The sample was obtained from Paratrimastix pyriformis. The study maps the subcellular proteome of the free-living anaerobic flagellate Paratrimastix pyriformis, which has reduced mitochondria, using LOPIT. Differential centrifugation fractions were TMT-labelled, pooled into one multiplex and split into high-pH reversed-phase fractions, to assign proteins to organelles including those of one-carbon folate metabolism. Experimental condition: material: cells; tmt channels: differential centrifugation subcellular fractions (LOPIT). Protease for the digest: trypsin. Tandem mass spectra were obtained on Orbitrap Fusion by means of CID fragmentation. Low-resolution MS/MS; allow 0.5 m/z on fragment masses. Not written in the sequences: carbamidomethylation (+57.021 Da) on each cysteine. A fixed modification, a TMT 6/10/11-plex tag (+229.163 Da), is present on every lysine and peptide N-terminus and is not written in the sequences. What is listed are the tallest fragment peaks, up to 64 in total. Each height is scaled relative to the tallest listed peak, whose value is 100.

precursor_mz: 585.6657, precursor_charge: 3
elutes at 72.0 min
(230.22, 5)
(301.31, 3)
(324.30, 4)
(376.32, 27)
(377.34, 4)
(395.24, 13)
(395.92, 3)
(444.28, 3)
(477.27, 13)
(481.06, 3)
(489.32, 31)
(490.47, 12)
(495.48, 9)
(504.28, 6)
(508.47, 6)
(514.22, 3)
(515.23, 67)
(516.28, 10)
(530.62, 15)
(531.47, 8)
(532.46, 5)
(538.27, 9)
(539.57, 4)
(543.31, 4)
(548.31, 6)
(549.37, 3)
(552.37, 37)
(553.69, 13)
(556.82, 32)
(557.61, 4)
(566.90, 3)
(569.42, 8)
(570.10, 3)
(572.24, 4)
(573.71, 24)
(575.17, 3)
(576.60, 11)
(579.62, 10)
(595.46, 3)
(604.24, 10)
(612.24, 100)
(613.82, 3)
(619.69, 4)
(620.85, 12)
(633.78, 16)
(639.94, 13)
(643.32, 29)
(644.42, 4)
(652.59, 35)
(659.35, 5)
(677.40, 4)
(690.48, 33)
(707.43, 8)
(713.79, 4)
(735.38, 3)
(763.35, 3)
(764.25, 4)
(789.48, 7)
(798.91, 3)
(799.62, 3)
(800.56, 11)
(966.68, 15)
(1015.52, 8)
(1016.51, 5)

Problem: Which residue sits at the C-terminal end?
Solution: Residue: lysine (K).

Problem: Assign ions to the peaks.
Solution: 376.32 [y1 +K], 489.32 [y2 +L], 652.59 [y3 +Y], 789.48 [y4 +H], 395.24 [y4++], 1015.52 [y6 +PE], 508.47 [y6++], 556.82 [y7++ +P], 620.85 [y8++ +Q], 713.79 [y10++ +AD], 515.23 [b3 +VAD], 643.32 [b4 +Q], 966.68 [b7 +PPE], 552.37 [b8++ +H], 633.78 [b9++ +Y], 690.48 [b10++ +L], 579.62 [prec-H2O+++], 377.34 [y1 13C], 490.47 [y2 13C], 516.28 [b3 13C], 644.42 [b4 13C], 1016.51 [y6 13C]

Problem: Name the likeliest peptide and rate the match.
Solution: VADQPPEHYLK
Conf.: 0.99

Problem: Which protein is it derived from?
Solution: Vesicle-fusing ATPase (PAPYR_7015, A0ABQ8UGM4), residues 8 to 18.

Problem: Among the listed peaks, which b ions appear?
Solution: b3, b4, b7, b8, b9 and b10.